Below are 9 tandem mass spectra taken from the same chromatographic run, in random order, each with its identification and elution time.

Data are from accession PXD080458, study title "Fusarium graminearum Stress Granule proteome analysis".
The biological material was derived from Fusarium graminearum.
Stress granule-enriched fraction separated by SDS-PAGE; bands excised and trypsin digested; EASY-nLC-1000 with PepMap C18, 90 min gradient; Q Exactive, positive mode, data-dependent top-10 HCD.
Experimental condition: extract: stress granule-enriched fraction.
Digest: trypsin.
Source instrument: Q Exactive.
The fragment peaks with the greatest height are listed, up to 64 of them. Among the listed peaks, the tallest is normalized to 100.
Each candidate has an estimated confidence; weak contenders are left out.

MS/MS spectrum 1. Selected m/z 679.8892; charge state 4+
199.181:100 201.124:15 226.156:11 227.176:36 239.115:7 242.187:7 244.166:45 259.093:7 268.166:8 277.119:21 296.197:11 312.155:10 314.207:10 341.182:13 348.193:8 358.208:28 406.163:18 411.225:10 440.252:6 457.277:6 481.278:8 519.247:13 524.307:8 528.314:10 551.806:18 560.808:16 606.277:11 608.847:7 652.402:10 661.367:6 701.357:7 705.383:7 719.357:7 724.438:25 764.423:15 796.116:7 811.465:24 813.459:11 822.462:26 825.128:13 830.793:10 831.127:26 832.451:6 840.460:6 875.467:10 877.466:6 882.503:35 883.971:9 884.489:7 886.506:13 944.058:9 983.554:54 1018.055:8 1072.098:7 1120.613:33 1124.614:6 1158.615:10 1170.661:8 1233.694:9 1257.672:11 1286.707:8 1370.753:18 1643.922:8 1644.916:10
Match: LLSLFEELKPDVVIHTASPVAVNPK - 99%
Peak labels: 199.181 a2 | 201.124 int. LS | 226.156 y2-H2O | 227.176 b2 | 239.115 int. HT | 242.187 int. LK | 244.166 y2 | 259.093 int. EE | 268.166 int. PVA | 277.119 int. FE | 296.197 b3-H2O | 312.155 int. PDV | 314.207 b3 | 341.182 y3-NH3 | 348.193 int. SLF | 358.208 y3 | 406.163 int. FEE | 411.225 int. PDVV | 440.252 y4-NH3 | 457.277 y4 | 481.278 int. PVAVN | 519.247 int. LFEE | 524.307 int. PDVVI | 528.314 y5 | 551.806 y11-H2O 2+ | 560.808 y11 2+ | 608.847 y12-NH3 2+ | 661.367 int. PDVVIH | 724.438 y7 | 811.465 y8 | 813.459 y16-H2O 2+ | 822.462 y16 2+ | 825.128 b23 3+ | 830.793 y23 3+ | 831.127 y23 3+ isotope | 832.451 b7 | 882.503 y9 | 886.506 y17 2+ | 983.554 y10 | 1072.098 y20 2+ | 1120.613 y11 | 1170.661 b10 | 1233.694 y12 | 1643.922 y16 | 1644.916 y16 isotope
Recorded at 61.0 min

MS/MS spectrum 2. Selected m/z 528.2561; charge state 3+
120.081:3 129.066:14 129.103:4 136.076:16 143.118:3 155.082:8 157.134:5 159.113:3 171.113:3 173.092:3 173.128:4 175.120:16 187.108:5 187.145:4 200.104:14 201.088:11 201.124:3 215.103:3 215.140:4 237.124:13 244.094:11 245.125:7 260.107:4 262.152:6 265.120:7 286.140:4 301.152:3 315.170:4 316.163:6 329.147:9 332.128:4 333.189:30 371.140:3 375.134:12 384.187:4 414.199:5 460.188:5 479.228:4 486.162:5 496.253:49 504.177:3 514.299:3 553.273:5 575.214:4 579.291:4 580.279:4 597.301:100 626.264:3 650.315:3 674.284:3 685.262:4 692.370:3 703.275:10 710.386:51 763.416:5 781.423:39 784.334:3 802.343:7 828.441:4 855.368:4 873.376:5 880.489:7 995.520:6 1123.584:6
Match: GAAEMGADVAITYASR - 99%
Peak labels: 129.066 b2 | 136.076 immonium Y | 143.118 int. VA-CO | 171.113 int. VA | 173.092 int. AE-CO | 175.120 y1 | 187.108 int. DV-CO | 187.145 int. IT-CO | 200.104 b3 | 201.088 int. AE | 215.103 int. DV | 215.140 int. IT | 237.124 int. TY-CO | 244.094 int. GAD | 245.125 y2-NH3 | 260.107 int. MGA | 262.152 y2 | 265.120 int. TY | 286.140 int. ADV | 301.152 a4 | 316.163 y3-NH3 | 329.147 b4 | 332.128 int. AEM | 333.189 y3 | 375.134 int. MGAD | 460.188 b5 | 479.228 y4-NH3 | 496.253 y4 | 579.291 y5-H2O | 580.279 y5-NH3 | 597.301 y5 | 685.262 b8-H2O | 692.370 y6-H2O | 703.275 b8 | 710.386 y6 | 763.416 y7-H2O | 781.423 y7 | 784.334 b9-H2O | 802.343 b9 | 855.368 b10-H2O | 873.376 b10 | 880.489 y8 | 995.520 y9 | 1123.584 y11
Recorded at 40.8 min

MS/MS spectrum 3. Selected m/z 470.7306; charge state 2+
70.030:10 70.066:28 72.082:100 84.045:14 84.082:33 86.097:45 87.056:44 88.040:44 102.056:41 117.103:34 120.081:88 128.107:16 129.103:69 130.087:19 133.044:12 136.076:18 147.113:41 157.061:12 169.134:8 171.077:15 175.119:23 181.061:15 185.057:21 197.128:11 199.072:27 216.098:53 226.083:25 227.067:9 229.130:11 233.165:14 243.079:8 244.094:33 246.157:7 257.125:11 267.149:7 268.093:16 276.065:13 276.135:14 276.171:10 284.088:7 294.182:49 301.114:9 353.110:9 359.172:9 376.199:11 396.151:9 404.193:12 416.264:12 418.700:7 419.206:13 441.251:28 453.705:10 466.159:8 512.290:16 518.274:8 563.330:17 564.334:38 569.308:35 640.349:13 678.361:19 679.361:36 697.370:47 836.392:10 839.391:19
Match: NEGAGAFFK - 99%
Peak labels: 84.045 immonium E-H2O | 84.082 immonium K-NH3 | 87.056 a1 | 102.056 immonium E | 120.081 immonium F | 129.103 y1-H2O | 130.087 y1-NH3 | 147.113 y1 | 216.098 a2 | 226.083 b2-H2O | 227.067 b2-NH3 | 244.094 b2 | 257.125 int. GAGA | 276.135 int. GAF | 276.171 y2-H2O | 284.088 b3-NH3 | 294.182 y2 | 301.114 b3 | 441.251 y3 | 512.290 y4 | 569.308 y5 | 640.349 y6 | 697.370 y7
Recorded at 33.5 min

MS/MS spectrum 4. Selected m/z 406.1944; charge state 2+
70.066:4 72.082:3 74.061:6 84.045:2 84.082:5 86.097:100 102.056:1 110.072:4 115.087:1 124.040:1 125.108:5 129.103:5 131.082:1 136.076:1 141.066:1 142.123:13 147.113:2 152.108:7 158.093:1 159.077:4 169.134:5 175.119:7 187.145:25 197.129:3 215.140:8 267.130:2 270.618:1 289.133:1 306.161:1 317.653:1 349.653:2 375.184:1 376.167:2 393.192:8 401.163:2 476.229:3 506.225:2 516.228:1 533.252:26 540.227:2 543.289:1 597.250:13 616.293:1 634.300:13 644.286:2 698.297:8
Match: LTGM[+15.9949]SMR - 99%
Peak labels: 74.061 immonium T | 86.097 immonium L/I | 131.082 int. TG-CO | 141.066 int. TG-H2O | 158.093 y1-NH3 | 159.077 int. TG | 175.119 y1 | 187.145 a2 | 197.129 b2-H2O | 215.140 b2 | 270.618 y4 2+ | 289.133 y2-NH3 | 306.161 y2 | 317.653 y6-CH4SO 2+ | 349.653 y6 2+ | 375.184 y3-H2O | 376.167 y3-NH3 | 393.192 y3 | 476.229 y4-CH4SO | 506.225 b5 | 533.252 y5-CH4SO | 540.227 y4 | 597.250 y5 | 634.300 y6-CH4SO | 698.297 y6
Recorded at 13.7 min

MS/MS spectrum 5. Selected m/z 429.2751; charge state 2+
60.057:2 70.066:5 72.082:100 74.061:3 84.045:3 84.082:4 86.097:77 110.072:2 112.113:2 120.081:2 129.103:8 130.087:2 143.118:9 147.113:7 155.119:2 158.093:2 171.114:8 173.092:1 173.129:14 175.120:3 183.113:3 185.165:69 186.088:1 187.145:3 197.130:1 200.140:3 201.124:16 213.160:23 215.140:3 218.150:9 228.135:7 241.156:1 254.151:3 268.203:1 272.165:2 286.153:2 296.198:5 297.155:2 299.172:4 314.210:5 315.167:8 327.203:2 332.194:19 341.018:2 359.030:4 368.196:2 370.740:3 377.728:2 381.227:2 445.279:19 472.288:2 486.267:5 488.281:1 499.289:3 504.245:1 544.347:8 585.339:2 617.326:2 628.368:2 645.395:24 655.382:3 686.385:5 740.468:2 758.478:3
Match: VLTVINAK - 99%
Peak labels: 72.082 immonium V | 74.061 immonium T | 84.082 immonium K-NH3 | 86.097 immonium L/I | 129.103 y1-H2O | 130.087 y1-NH3 | 147.113 y1 | 158.093 int. NA-CO | 185.165 a2 | 186.088 int. NA | 187.145 int. LT-CO | 197.130 int. LT-H2O | 200.140 y2-H2O | 201.124 y2-NH3 | 213.160 b2 | 215.140 int. LT | 218.150 y2 | 228.135 int. IN | 296.198 b3-H2O | 299.172 int. INA | 314.210 b3 | 315.167 y3-NH3 | 327.203 int. VIN | 332.194 y3 | 370.740 y7-H2O 2+ | 445.279 y4 | 544.347 y5 | 628.368 y6-NH3 | 645.395 y6 | 740.468 y7-H2O | 758.478 y7
Recorded at 30.5 min

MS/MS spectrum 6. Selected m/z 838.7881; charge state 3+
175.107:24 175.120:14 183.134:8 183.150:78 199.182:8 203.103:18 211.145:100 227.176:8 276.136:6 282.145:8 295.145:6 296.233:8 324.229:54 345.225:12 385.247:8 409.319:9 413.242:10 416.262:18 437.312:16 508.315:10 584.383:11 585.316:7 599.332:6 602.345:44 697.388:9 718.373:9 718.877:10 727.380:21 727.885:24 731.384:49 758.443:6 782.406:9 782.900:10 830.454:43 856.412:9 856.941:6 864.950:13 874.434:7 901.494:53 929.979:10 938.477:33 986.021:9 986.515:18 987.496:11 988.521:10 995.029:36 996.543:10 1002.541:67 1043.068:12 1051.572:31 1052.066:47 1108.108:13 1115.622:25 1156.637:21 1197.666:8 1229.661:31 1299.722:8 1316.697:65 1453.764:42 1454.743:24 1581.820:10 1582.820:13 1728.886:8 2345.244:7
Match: TTPLILFFQHSNLTAVEWAAVR - 99%
Peak labels: 175.107 a2 | 175.120 y1 | 183.150 int. PL-CO | 199.182 int. LI-CO | 203.103 b2 | 211.145 int. PL | 227.176 int. LI | 276.136 int. FQ | 282.145 b3-H2O | 295.145 int. FF | 324.229 int. PLI | 345.225 y3 | 385.247 a4 | 413.242 b4 | 416.262 y4 | 437.312 int. PLIL | 508.315 b5-H2O | 584.383 int. PLILF | 585.316 y5-NH3 | 602.345 y5 | 718.373 y13-H2O 2+ | 718.877 y13-NH3 2+ | 727.380 y13 2+ | 727.885 y13 2+ isotope | 731.384 y6 | 782.406 y14-H2O 2+ | 782.900 y14-NH3 2+ | 830.454 y7 | 864.950 y15 2+ | 901.494 y8 | 929.979 y16-NH3 2+ | 938.477 y16 2+ | 986.021 y17-H2O 2+ | 986.515 y17-NH3 2+ | 995.029 y17 2+ | 1002.541 y9 | 1051.572 y18 2+ | 1052.066 y18 2+ isotope | 1108.108 y19 2+ | 1115.622 y10 | 1156.637 y20 2+ | 1229.661 y11 | 1316.697 y12 | 1453.764 y13 | 1581.820 y14 | 1582.820 y14 isotope | 1728.886 y15
Recorded at 71.5 min

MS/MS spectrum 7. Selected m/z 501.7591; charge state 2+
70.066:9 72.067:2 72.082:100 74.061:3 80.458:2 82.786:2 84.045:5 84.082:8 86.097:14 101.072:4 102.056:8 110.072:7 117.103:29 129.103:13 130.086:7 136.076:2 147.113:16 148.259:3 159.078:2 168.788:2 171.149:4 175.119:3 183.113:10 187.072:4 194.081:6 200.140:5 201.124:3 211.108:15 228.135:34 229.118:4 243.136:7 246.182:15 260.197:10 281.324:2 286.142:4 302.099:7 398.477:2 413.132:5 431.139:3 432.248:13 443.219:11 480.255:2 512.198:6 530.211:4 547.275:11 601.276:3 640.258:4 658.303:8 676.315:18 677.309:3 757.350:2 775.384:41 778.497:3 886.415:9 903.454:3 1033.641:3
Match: VQVEDGEVK - 99%
Peak labels: 72.082 immonium V | 84.045 immonium E-H2O | 84.082 immonium K-NH3 | 101.072 immonium Q | 102.056 immonium E | 129.103 y1-H2O | 130.086 y1-NH3 | 147.113 y1 | 159.078 int. GE-CO | 187.072 int. GE | 200.140 a2 | 201.124 int. VE-CO | 211.108 b2-NH3 | 228.135 b2 | 229.118 int. VE | 246.182 y2 | 286.142 int. GEV | 302.099 int. EDG | 431.139 int. EDGE | 432.248 y4 | 443.219 y8-H2O 2+ | 547.275 y5 | 658.303 y6-H2O | 676.315 y6 | 775.384 y7 | 886.415 y8-NH3 | 903.454 y8
Recorded at 19.2 min

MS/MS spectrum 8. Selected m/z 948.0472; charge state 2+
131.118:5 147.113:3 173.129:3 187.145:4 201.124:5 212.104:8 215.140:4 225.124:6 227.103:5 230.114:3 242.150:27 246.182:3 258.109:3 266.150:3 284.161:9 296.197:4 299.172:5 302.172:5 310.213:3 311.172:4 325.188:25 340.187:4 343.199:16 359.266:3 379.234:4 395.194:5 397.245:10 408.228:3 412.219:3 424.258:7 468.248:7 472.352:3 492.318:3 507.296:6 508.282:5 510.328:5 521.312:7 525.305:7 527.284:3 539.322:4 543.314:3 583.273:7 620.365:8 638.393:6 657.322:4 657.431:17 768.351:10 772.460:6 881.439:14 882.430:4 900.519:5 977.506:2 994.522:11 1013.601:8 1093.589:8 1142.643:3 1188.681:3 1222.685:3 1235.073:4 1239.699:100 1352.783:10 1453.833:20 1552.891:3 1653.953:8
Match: LQTVTLPELQDGQILVK - 99%
Peak labels: 147.113 y1 | 173.129 int. TV-CO | 187.145 int. TL-CO | 201.124 int. TV | 212.104 int. QT-H2O | 215.140 int. TL | 225.124 b2-NH3 | 227.103 int. PE | 230.114 int. QT | 242.150 b2 | 246.182 y2 | 284.161 int. TVT-H2O | 299.172 int. GQI | 302.172 int. TVT | 325.188 b3-H2O | 340.187 int. LPE | 343.199 b3 | 359.266 y3 | 424.258 b4-H2O | 468.248 int. PELQ | 472.352 y4 | 525.305 b5-H2O | 543.314 b5 | 583.273 int. PELQD | 638.393 b6-H2O | 657.431 y6 | 772.460 y7 | 900.519 y8 | 1013.601 y9 | 1142.643 y10 | 1239.699 y11 | 1352.783 y12 | 1453.833 y13 | 1552.891 y14 | 1653.953 y15
Recorded at 55.8 min

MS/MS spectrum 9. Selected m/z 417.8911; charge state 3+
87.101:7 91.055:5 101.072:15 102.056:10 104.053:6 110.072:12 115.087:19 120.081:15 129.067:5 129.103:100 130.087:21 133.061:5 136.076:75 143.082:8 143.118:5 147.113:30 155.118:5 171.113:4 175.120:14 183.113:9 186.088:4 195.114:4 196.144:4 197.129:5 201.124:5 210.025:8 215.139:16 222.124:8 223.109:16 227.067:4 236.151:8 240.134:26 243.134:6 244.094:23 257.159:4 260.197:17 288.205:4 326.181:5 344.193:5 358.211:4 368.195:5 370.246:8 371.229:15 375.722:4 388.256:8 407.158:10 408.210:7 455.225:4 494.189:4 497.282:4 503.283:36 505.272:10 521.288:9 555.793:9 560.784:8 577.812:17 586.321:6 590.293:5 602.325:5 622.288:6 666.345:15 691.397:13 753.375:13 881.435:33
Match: LEKGASYDQIK - 99%
Peak labels: 101.072 immonium Q | 102.056 immonium E | 129.103 y1-H2O | 130.087 y1-NH3 | 136.076 immonium Y | 147.113 y1 | 215.139 a2 | 243.134 b2 | 257.159 int. KGA | 260.197 y2 | 344.193 int. KGAS | 370.246 y3-H2O | 371.229 b3 | 388.256 y3 | 407.158 int. YDQ | 494.189 int. SYDQ | 503.283 y4 | 505.272 y9 2+ | 560.784 y10-H2O 2+ | 586.321 b6 | 666.345 y5 | 753.375 y6 | 881.435 y8
Recorded at 19.3 min